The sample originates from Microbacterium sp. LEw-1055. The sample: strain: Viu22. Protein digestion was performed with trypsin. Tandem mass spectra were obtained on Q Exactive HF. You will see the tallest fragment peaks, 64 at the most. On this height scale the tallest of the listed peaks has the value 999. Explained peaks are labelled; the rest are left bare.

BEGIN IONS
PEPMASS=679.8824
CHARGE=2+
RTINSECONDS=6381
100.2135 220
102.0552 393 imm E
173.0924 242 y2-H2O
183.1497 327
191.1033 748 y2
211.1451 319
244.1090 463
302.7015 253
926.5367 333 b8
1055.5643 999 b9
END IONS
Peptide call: VRVETLIDELTA
Certainty: high, 90%
PTMs: none
Explained intensity: 63%
Bonds covered: 3 of 11
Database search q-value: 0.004
Neutral mass: 1357.750 Da
Order not shown by the fragments: V1-D8, T11-A12